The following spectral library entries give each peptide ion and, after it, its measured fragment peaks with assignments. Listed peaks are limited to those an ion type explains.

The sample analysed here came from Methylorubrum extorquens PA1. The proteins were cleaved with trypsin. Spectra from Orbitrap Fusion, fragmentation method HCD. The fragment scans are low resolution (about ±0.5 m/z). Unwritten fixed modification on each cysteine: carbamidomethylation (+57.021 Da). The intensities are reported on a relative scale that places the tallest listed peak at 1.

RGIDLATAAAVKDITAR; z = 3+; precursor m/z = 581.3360
129.04/0.51 = a1
158.10/0.28 = y1-17
175.13/0.21 = y1
186.14/0.56 = a2
390.81/0.70 = b8-18^2 or y12-18^3
399.77/0.21 = b8^2
435.23/0.46 = b9^2
460.32/0.40 = y4
471.10/0.51 = b10^2
538.40/0.39 = b5-17
555.23/0.29 = b5
558.93/0.37 = y11^2
575.29/1.00 = y5
576.21/0.20 = y5+i
641.98/0.31 = b13^2 or y13-18^2
703.43/0.45 = y6
704.60/0.27 = y6+i
798.54/0.44 = b8
802.60/0.22 = y7
869.53/0.36 = b9
940.65/0.59 = b10
1039.72/0.28 = b11
Confidence in the match: 99%

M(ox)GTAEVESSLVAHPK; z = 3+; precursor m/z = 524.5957
129.17/0.28 = y1-18
147.11/0.11 = y1
205.00/0.11 = b2
244.05/0.40 = y2
381.21/0.16 = y3
419.73/0.18 = y8^2
452.25/0.45 = y4
453.26/0.14 = y4+i
506.26/0.27 = b5
534.09/0.21 = y10^2
551.30/1.00 = y5
552.28/0.18 = y5+i
598.43/0.17 = y11^2
605.51/0.21 = b6
664.48/0.36 = y6
751.56/0.35 = y7
838.56/0.33 = y8
839.46/0.13 = y8+i
Confidence in the match: 99%

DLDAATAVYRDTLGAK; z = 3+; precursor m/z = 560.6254
129.19/0.08 = y1-18 or y3-18^2
136.15/0.14 = Imm-Y
147.14/0.04 = y1
201.10/0.64 = a2
218.14/0.07 = y2
229.14/0.09 = b2
258.09/0.03 = y3-17
275.13/0.06 = y3
326.08/0.03 = b3-18
344.08/0.08 = b3
388.32/0.05 = y4
489.21/0.07 = y5
598.04/0.18 = y11^2
633.53/0.21 = y12^2
717.78/0.10 = y14-17^2 or y14-18^2
726.75/1.00 = y14^2
Confidence in the match: 99%